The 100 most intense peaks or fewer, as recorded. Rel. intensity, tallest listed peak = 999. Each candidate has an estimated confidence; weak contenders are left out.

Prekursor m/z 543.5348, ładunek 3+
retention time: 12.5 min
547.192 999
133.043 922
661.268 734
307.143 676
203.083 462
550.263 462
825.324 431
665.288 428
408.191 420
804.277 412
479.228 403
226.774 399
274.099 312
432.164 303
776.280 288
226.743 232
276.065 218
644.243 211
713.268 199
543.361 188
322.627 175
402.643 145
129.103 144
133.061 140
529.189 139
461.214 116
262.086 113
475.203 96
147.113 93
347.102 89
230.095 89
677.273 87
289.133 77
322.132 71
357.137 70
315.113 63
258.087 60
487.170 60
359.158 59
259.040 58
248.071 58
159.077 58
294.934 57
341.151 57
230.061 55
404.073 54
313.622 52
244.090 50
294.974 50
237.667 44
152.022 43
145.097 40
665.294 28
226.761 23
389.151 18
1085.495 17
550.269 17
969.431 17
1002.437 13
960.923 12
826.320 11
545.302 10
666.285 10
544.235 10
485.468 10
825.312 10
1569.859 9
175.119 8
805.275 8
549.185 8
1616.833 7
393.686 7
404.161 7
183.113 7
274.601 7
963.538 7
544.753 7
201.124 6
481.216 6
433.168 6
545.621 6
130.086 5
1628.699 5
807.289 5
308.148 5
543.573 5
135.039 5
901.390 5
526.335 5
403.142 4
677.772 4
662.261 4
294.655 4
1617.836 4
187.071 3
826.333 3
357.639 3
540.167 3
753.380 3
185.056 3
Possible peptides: {"N[+0.9840]C[+57.0215]RDPC[+57.0215]C[+57.0215]DAATC[+57.0215]K": 0.99}
Precursor mass error: -1.3 ppm
Bonds covered: 11 of 12
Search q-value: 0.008
Measured neutral mass: 1627.583 Da
Ion assignments:
ion	m/z
y1 +K	147.113
y2 +C[+57.0215]	307.143
y3 +T	408.191
y4 +A	479.228
y5 +A	550.263
y6 +D	665.294
y7 +C[+57.0215]	825.324
y11++	677.273
b2 +N[+0.9840]C[+57.0215]	276.065
b3 +R	432.164
b4 +D	547.192
b4++	274.099
b5 +P	644.243
b5++	322.627
b6 +C[+57.0215]	804.277
b6++	402.643
b8++ +C[+57.0215]D	540.167
y1-H2O	129.103
y1-NH3	130.086
y2-H2O	289.133
y4-H2O	461.214
y7-H2O++	404.161
b2-NH3	259.040
b4-H2O	529.189
b5-H2O++	313.622
a2	248.071
a6	776.280
internal DA-CO	159.077
internal DA	187.071
internal TC[+57.0215]	262.086
internal C[+57.0215]DA	347.102
internal DAAT	359.158
immonium C(cam)	133.043
b4++ isotope	274.601
y2 isotope	308.148
b6++ isotope	403.142
b3 isotope	433.168
y11++ isotope	677.772
b6 isotope	805.275
y7 isotope	826.320
y7 isotope	826.333

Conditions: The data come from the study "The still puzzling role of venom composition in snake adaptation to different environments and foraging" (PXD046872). Conditions of this sample: material: venom (pooled per species); extract: in-solution tryptic digest (FASP); setting: wild-caught, Amazon rainforest. The peptides come from proteins digested with trypsin. MS/MS acquired on Orbitrap Exploris 480.